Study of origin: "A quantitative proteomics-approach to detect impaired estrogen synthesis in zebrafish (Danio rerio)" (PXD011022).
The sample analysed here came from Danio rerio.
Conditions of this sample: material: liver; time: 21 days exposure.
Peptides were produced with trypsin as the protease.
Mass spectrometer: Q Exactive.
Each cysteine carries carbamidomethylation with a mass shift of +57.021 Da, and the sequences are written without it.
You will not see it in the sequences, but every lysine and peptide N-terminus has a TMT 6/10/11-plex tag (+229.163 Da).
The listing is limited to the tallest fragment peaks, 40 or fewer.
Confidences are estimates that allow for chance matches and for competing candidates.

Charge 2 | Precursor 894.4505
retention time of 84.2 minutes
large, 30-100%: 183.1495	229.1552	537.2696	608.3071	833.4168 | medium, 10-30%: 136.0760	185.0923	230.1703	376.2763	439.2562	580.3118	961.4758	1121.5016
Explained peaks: 229.1552 -> y2, 230.1703 -> intact tag, 439.2562 -> y4-H2O, 537.2696 -> b2, 580.3118 -> a3, 608.3071 -> b3, 833.4168 -> b6, 961.4758 -> b7, 1121.5016 -> b8
Likeliest peptide: FCAPAGQCPIIDPL
Estimated confidence: probable, 90%
Chemical formula: C77[13C]4H127N18[15N]O22S2 | Mass error: -4.7 ppm | Explained intensity: 80% | Protein match: phosphoenolpyruvate carboxykinase (GTP) (pck2, Q6P3H6) | Location: 415-428 | Precursor neutral mass: 1786.886 Da | Termini: one end was not made by the enzyme | Stretches of unproven order: F1-C2, P4-G6, P9-D12, P13-L14